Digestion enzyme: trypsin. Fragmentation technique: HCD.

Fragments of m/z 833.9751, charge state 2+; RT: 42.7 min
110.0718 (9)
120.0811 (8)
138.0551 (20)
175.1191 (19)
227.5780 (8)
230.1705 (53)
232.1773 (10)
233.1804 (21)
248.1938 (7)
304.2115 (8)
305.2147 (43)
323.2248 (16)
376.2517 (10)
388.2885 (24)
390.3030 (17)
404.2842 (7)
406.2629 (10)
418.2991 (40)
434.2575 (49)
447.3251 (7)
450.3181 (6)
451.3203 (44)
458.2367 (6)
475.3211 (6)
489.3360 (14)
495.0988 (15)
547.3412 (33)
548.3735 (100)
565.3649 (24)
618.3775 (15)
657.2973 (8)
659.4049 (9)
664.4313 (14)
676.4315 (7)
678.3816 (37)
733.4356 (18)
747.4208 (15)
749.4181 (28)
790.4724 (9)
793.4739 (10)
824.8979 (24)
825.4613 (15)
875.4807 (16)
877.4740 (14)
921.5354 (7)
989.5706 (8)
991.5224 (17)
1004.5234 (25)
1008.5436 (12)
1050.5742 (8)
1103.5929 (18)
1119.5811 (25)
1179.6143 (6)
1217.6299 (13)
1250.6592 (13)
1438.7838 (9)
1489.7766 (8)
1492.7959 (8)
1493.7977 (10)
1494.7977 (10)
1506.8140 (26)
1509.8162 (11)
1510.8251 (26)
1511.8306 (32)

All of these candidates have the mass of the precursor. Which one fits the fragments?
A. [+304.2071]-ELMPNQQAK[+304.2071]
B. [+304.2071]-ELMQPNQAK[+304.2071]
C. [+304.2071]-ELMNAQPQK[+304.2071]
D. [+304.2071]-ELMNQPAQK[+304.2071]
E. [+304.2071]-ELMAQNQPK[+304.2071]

E, i.e. [+304.2071]-ELMAQNQPK[+304.2071]. b and y ions matched: 5 for A, 5 for B, 7 for C, 5 for D and 12 for E.

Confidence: 0.99
Peak assignments: y1 at 451.3203, y2 at 548.3735, y3 at 676.4315, y4 at 790.4724, y6 at 989.5706, b1 at 434.2575, b2 at 547.3412, b3 at 678.3816, b4 at 749.4181, b5 at 877.4740, b6 at 991.5224, b7 at 1119.5811, y3-NH3 at 659.4049, y7-NH3 at 1103.5929, a1 at 406.2629, p-NH3^2 at 825.4613, whole tag at 305.2147